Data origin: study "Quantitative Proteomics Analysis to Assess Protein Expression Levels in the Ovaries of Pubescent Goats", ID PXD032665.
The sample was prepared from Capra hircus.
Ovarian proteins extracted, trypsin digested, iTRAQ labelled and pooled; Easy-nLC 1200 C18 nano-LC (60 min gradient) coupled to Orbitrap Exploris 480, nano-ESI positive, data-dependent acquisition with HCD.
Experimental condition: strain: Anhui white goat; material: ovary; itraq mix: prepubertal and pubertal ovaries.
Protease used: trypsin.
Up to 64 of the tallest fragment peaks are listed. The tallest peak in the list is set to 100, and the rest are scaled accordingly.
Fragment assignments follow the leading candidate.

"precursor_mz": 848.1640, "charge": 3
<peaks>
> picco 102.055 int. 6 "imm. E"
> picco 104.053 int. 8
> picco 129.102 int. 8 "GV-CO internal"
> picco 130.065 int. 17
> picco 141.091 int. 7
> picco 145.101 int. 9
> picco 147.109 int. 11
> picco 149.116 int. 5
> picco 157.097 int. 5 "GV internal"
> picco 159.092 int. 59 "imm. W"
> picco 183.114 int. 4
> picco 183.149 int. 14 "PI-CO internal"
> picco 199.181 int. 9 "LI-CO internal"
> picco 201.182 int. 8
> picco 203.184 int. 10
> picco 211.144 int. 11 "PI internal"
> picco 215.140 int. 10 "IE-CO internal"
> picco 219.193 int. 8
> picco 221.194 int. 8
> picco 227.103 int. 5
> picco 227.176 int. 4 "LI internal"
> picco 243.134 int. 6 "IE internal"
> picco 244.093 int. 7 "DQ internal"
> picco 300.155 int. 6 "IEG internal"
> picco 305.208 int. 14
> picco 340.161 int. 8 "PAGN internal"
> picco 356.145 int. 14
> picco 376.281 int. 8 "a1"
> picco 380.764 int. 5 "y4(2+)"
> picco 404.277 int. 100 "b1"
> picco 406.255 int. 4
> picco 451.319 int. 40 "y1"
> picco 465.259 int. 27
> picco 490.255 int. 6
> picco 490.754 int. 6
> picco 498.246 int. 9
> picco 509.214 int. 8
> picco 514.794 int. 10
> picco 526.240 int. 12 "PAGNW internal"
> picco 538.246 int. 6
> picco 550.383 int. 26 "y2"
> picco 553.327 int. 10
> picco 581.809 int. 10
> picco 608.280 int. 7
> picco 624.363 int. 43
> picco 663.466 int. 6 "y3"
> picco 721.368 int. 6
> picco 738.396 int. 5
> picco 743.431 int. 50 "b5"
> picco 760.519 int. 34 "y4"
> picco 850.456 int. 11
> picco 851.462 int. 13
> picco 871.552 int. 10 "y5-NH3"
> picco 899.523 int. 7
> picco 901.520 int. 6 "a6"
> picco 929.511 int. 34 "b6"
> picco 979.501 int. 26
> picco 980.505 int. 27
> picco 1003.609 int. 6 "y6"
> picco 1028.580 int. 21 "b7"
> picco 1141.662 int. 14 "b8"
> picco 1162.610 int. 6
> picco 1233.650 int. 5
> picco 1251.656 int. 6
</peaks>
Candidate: [iTRAQ8plex]-VPAGNWVLIEGVDQPIVK[iTRAQ8plex] - 99%
Modified residues: an iTRAQ 8-plex tag on the N-terminus and an iTRAQ 8-plex tag on K18; Molecular formula: C104[13C]14H192N28[15N]2O31; Error: -3.1 ppm; Intensity explained: 58%; Observed mass: 2541.470 Da; Order taken from the database: P2-N5, I9-V12, D13-Q14